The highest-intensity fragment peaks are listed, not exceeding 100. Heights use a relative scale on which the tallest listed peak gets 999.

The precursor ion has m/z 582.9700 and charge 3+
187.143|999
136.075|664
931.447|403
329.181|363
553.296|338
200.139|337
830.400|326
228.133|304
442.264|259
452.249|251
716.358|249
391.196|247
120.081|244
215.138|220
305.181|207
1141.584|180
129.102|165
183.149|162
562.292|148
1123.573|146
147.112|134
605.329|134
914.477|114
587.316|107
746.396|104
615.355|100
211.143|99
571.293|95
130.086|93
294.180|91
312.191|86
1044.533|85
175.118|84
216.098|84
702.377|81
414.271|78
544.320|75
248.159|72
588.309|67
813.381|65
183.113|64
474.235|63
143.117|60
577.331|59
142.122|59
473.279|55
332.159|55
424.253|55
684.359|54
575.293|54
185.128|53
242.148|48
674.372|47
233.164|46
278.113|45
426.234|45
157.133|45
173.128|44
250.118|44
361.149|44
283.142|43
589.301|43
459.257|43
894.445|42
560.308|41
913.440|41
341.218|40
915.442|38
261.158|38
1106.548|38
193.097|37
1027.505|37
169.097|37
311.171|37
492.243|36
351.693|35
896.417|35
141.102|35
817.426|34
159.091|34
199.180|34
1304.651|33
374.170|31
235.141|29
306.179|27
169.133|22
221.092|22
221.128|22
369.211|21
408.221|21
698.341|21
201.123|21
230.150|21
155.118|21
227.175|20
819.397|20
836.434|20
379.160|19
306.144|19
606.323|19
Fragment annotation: 120.081 [immonium F] | 129.102 [y1-18] | 130.086 [y1-17] | 136.075 [immonium Y] | 147.112 [y1] | 183.149 [PL-28 internal] | 187.143 [a2] | 200.139 [IN-28 internal] | 211.143 [PL internal] | 215.138 [b2] | 216.098 [TN internal] | 228.133 [IN internal] | 230.150 [y2-18] | 248.159 [y2] | 250.118 [NY-28 internal] | 278.113 [NY internal] | 294.180 [PLT-18 internal] | 305.181 [y3] | 306.144 [TFG internal] | 311.171 [b3-18] | 312.191 [PLT internal] | 329.181 [b3] | 341.218 [INL internal] | 361.149 [TNY-18 internal] | 379.160 [TNY internal] | 391.196 [NLY internal] | 414.271 [a4] | 424.253 [b4-18] | 426.234 [PLTN internal] | 442.264 [b4] | 452.249 [y4] | 492.243 [LTNY internal] | 553.296 [y5] | 562.292 [y10-18^2+] | 571.293 [y10^2+] | 577.331 [a5] | 587.316 [b5-18] | 605.329 [b5] | 702.377 [b6] | 716.358 [y6] | 813.381 [y7-17] | 830.400 [y7] | 913.440 [y8-18] | 931.447 [y8] | 1027.505 [y9-17] | 1044.533 [y9] | 1123.573 [y10-18] | 1141.584 [y10] | 1304.651 [y11]
Likeliest peptide: TINLYPLTNYTFGTK as its M+1 isotope, probability 0.90
Intensity explained: 78%
Cleavages seen: 13 of 14
From protein: Cleavage and polyadenylation specificity factor subunit 5 (NUDT21, O43809)
Residues: 36-50
Order not shown by the fragments: T1-I2

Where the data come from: The sample analysed here came from Homo sapiens. Protein digestion was performed with trypsin. Fragmented by HCD.